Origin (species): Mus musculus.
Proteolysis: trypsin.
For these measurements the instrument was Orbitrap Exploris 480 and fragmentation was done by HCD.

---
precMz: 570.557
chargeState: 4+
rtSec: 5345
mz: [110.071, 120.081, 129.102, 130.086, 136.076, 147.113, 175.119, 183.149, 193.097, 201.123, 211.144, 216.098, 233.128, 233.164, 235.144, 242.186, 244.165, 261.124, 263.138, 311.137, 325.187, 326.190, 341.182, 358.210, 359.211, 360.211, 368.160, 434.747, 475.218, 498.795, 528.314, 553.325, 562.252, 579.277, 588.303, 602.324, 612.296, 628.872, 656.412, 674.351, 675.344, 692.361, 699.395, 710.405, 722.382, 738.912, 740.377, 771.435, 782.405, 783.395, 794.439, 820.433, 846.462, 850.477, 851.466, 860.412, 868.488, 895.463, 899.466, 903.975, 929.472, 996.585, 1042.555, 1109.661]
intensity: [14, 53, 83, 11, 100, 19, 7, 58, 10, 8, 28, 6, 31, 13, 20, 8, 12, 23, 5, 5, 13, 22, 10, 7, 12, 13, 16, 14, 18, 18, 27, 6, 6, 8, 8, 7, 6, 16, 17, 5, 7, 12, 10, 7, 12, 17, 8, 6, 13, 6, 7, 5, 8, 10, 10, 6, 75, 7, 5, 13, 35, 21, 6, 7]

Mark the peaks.
- 120.08: F immonium
- 129.10: y1-H2O
- 130.09: y1-NH3
- 136.08: Y immonium
- 147.11: y1
- 183.15: a2
- 211.14: b2
- 216.10: internal-SQ
- 233.13: internal-PY-CO
- 235.14: internal-YV-CO
- 242.19: y2-H2O
- 261.12: internal-PY
- 263.14: internal-YV
- 311.14: internal-YF
- 341.18: internal-KPD
- 368.16: internal-GYF
- 434.75: y8^2
- 475.22: internal-PYVD
- 498.80: y9^2
- 528.31: y5
- 562.25: internal-PYVDS
- 588.30: b5
- 628.87: y11^2
- 656.41: y6
- 710.41: y12^2
- 738.91: y13^2
- 771.44: y7
- 794.44: y14-NH3^2
- 846.46: y15^2
- 850.48: y8-H2O
- 851.47: y8-NH3
- 860.41: b8
- 868.49: y8
- 895.46: y16-NH3^2
- 903.98: y16^2
- 996.59: y9
- 1109.66: y10

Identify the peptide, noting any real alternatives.
IPYVDSQGYFIKPDKPNGIK
Match confidence: high, 99%

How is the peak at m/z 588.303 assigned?
Assignment for m/z 588.303: b5, i.e. the first 5 residues (IPYVD), charge 1+.

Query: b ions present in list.
b2, b5 and b8.